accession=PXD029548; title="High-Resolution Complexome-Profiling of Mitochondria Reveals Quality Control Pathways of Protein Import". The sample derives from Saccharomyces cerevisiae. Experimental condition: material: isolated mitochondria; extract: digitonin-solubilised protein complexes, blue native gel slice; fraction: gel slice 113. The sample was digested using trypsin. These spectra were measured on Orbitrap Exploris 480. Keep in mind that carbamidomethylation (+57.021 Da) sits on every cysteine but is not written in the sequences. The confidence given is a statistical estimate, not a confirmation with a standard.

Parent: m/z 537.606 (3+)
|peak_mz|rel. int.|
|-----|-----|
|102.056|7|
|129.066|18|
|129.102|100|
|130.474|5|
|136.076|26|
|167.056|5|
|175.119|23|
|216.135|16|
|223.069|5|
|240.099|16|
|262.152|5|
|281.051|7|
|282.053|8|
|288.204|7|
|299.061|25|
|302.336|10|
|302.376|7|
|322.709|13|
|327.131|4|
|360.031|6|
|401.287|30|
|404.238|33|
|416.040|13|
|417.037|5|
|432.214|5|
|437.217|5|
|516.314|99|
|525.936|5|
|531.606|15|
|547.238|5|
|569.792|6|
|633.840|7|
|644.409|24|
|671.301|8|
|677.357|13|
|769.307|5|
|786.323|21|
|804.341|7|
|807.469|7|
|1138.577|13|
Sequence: EQSKTDDYKDIIR (99%)
Modifications: none
Explained intensity: 62%
Protein match: ATP-dependent permease MDL2, mitochondrial (MDL2, P33311)
Location: 95-107
Residues the ladder does not order: E1-Q2, T5-D7
Fragment assignments: {"a1": 102.056, "immonium Y": 136.076, "y1": 175.119, "internal SK": 216.135, "b2-H2O": 240.099, "y2": 288.204, "y5^2": 322.709, "b3-H2O": 327.131, "y3": 401.287, "y6^2": 404.238, "y4": 516.314, "prec-H2O^3": 531.606, "y9^2": 569.792, "y10^2": 633.840, "y5": 644.409, "b6-H2O": 671.301, "y11^2": 677.357, "b7-H2O": 786.323, "b7": 804.341, "y6": 807.469, "y9": 1138.577}